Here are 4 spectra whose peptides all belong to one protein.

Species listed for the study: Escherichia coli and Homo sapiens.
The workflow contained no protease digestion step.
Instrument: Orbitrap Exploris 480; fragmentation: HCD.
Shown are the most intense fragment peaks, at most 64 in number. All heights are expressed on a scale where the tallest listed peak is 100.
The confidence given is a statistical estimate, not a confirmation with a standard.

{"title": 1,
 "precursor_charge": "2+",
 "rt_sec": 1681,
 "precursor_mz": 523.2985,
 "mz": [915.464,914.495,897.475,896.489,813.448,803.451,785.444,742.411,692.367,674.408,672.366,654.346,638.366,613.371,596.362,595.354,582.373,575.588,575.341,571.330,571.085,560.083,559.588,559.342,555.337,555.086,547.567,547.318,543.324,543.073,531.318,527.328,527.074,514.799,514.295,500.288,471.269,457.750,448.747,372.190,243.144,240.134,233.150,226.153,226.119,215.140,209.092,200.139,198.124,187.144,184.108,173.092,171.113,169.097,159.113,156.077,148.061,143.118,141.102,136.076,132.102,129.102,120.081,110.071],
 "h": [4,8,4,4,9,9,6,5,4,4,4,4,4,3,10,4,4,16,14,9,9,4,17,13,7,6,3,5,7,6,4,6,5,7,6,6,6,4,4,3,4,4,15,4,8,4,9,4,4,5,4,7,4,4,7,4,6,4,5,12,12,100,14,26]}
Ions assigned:
  132.102 y1
  215.140 y2-H2O
  226.119 b2-NH3
  233.150 y2
  243.144 b2
  372.190 b3
  448.747 b8-H2O 2+
  457.750 b8 2+
  500.288 b4
  514.295 precursor-H2O 2+
  514.799 precursor-H2O 2+ isotope
  595.354 b5-H2O
  613.371 b5
  674.408 y6
  742.411 b6
  785.444 y7-H2O
  803.451 y7
  813.448 b7
  896.489 b8-H2O
  897.475 b8-NH3
  914.495 b8
Plausible peptides:
1. NKEKLEATI (99%)

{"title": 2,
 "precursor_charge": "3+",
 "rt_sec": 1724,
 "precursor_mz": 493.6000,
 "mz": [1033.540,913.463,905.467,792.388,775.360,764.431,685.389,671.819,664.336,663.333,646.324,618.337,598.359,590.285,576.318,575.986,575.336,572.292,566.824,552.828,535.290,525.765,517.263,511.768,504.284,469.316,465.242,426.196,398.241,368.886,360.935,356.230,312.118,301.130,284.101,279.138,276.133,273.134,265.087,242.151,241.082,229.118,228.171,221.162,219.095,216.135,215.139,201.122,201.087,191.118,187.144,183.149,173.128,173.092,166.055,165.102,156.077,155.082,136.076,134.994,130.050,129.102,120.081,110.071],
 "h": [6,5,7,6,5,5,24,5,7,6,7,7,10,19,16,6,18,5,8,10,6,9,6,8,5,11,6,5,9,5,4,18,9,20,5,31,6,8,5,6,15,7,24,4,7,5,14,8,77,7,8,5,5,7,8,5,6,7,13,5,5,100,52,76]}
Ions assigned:
  120.081 immonium F
  201.087 y2-H2O
  219.095 y2
  228.171 b2
  356.230 b3
  398.241 b7-H2O 2+
  469.316 b4
  566.824 b10 2+
  598.359 b5
  685.389 b6
Plausible peptides:
1. VKQIESKTAFQEA (99%)

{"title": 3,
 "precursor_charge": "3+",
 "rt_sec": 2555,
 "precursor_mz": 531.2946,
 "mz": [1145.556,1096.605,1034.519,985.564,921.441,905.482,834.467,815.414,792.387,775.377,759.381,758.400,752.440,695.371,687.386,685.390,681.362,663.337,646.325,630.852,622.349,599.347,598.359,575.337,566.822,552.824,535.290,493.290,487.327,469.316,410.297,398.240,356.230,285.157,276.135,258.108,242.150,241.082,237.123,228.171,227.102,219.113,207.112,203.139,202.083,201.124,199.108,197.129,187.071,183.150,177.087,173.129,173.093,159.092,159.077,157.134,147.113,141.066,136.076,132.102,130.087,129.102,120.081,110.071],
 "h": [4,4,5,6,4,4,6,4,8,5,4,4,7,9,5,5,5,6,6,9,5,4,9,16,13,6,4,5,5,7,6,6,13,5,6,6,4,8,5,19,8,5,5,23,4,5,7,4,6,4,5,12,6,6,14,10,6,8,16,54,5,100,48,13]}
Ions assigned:
  120.081 immonium F
  132.102 y1
  203.139 y2
  228.171 b2
  356.230 b3
  398.240 b7-H2O 2+
  469.316 b4
  493.290 b9 2+
  566.822 b10 2+
  598.359 b5
  630.852 b11 2+
  685.390 b6
  695.371 b12 2+
  985.564 b9
Plausible peptides:
1. VKQIESKTAFQEAL (99%)

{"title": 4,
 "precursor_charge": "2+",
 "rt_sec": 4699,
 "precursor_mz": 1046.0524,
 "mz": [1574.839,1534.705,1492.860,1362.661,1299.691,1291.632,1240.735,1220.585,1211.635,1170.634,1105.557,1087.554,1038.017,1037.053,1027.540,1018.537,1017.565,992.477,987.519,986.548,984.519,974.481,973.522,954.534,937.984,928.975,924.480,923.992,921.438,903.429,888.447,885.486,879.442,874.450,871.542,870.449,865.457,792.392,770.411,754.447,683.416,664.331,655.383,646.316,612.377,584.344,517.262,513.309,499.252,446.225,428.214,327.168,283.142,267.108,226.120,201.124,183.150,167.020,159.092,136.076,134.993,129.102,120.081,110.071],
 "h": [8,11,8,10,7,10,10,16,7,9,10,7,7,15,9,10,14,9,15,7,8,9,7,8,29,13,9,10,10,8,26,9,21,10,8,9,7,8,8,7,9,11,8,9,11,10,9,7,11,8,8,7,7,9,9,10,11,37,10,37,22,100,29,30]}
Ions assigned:
  120.081 immonium F
  327.168 b3-H2O
  428.214 b4-H2O
  446.225 b4
  499.252 b5-H2O
  517.262 b5
  646.316 b12 2+
  664.331 b6
  792.392 b7
  865.457 y17-NH3 2+
  871.542 y9
  879.442 b17-H2O 2+
  888.447 b17 2+
  903.429 b8-H2O
  921.438 b8
  928.975 b18-H2O 2+
  937.984 b18 2+
  986.548 y10
  987.519 b19 2+
  992.477 b9
  1037.053 precursor-H2O 2+
  1087.554 b10-H2O
  1105.557 b10
  1220.585 b11
  1291.632 b12
  1362.661 b13
  1534.705 b15
  1574.839 y15
Plausible peptides:
1. ESKTAFQEALDAAGDKLVVV (99%)

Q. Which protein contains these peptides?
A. Thioredoxin (TXN, P10599, Homo sapiens).

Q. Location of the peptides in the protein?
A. VKQIESKTAFQEA (2-14), VKQIESKTAFQEAL (2-15), ESKTAFQEALDAAGDKLVVV (6-25), NKEKLEATI (93-101).

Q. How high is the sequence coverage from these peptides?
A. Covered residues: 33/105 (31%).